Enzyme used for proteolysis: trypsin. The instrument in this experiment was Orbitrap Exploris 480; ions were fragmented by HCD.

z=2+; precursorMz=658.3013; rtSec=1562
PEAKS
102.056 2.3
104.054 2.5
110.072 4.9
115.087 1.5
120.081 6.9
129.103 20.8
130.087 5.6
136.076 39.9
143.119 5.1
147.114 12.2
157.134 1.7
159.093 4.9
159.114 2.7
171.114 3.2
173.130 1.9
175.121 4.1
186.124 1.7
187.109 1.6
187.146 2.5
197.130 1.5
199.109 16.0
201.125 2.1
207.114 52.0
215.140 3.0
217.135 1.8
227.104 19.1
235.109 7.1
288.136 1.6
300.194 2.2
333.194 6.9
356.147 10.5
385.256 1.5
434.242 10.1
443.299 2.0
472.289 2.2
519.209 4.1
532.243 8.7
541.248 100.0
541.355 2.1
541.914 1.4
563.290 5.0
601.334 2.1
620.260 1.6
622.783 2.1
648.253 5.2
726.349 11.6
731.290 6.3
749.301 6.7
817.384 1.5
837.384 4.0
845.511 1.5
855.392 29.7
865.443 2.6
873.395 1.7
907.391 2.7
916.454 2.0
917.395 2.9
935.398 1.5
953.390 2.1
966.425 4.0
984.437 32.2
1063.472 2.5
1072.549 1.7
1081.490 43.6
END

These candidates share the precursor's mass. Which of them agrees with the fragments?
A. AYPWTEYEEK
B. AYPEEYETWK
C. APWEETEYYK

Option B: AYPEEYETWK.

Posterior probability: 0.99
Peak annotations: imm. E = 102.056, y1-H2O = 129.103, y1-NH3 = 130.087, imm. Y = 136.076, y1 = 147.114, imm. W = 159.093, int PE-CO = 199.109, a2 = 207.114, int PE = 227.104, b2 = 235.109, int TW = 288.136, y2 = 333.194, int PEE = 356.147, y3 = 434.242, int YPEE = 519.209, y8-H2O^2+ = 532.243, y8^2+ = 541.248, y4 = 563.290, y9^2+ = 622.783, int PEEYE = 648.253, y5 = 726.349, int PEEYET = 749.301, y6-H2O = 837.384, y6 = 855.392, y7-H2O = 966.425, y7 = 984.437, y8-H2O = 1063.472, y8 = 1081.490